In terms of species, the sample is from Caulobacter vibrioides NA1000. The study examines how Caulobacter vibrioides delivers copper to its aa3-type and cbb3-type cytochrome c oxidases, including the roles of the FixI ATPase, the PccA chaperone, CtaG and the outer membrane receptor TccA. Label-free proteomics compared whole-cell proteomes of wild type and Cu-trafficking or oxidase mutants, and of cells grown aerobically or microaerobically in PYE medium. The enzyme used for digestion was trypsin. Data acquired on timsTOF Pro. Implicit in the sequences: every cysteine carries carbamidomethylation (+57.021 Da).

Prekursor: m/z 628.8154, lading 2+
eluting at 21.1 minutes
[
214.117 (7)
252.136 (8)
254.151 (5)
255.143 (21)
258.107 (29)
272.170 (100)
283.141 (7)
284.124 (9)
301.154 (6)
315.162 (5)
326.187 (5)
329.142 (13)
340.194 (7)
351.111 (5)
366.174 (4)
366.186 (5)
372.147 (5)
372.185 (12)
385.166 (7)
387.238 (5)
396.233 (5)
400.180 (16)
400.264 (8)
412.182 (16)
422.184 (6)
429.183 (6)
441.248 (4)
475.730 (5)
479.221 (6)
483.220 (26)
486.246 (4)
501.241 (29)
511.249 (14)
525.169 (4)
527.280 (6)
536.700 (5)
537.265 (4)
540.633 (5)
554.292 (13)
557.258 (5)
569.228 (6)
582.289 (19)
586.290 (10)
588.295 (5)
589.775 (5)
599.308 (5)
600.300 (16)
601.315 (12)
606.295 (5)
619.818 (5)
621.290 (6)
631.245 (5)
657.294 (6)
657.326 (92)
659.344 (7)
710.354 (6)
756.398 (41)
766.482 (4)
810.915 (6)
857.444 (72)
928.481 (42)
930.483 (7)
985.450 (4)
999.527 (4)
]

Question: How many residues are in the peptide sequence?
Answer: 13 residues.

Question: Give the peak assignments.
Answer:
- 214.12: VN internal
- 255.14: y2-NH3
- 258.11: b3
- 272.17: y2
- 329.14: b4
- 372.19: a5
- 400.18: b5
- 483.22: b6-H2O
- 501.24: y4
- 527.28: y11-NH3++
- 582.29: b7-H2O
- 600.30: b7
- 619.82: prec-H2O++
- 657.33: b8
- 756.40: b9
- 857.44: y8
- 928.48: y9
- 985.45: b11
- 999.53: y10

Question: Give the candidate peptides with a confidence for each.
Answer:
1. ADAAATVGVNDPR: 99%

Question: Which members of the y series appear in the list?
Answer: y2, y4, y8, y9 and y10.

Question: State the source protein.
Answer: FkbM methyltransferase family protein (CCNA_01165, A0A0H3C7G3), residues 611 to 623.

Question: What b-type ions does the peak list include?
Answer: b3, b4, b5, b7, b8, b9 and b11.

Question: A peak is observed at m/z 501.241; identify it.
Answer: The m/z 501.241 peak is y4, meaning the last 4 residues (NDPR), charge 1+.